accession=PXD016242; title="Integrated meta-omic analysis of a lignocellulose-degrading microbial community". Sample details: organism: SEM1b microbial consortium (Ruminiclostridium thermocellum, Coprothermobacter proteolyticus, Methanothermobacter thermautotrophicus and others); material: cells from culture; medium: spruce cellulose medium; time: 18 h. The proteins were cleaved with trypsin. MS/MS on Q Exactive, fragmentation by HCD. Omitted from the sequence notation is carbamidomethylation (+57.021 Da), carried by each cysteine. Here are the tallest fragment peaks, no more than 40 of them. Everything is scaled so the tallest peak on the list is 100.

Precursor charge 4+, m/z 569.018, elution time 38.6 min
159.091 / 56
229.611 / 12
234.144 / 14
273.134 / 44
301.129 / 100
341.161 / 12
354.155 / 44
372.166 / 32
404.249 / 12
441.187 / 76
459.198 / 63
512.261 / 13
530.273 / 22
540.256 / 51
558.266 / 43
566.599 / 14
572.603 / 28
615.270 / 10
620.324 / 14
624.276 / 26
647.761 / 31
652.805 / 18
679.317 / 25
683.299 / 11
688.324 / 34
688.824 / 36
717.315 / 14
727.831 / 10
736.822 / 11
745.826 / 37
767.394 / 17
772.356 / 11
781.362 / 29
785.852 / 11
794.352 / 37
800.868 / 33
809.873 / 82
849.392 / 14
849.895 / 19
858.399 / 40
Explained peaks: 234.144 y2 +SK; 404.249 y4 +GL; 620.324 y6 +SE; 767.394 y7 +F; 652.805 y12(2+); 688.324 y13(2+) +A; 781.362 y14(2+) +W; 809.873 y15(2+) +G; 858.399 y16(2+) +P; 301.129 b2 +HY; 372.166 b3 +A; 459.198 b4 +S; 558.266 b5 +V; 647.761 b12(2+); 679.317 y13-H2O(2+); 772.356 y14-H2O(2+); 800.868 y15-H2O(2+); 849.392 y16-H2O(2+); 354.155 b3-H2O; 441.187 b4-H2O; 540.256 b5-H2O; 273.134 a2; 530.273 a5; 341.161 int. PGW; 159.091 immonium W; 688.824 y13(2+) iso1; 849.895 y16-H2O(2+) iso1
Putative peptide: HYASVPGWASAEVIFSEGLSK + a calcium ion in place of two protons (+37.947 Da) (site open) (confidence 0.90)
From protein: Extracellular solute-binding protein family 1 (Cthe_1020, A3DE73)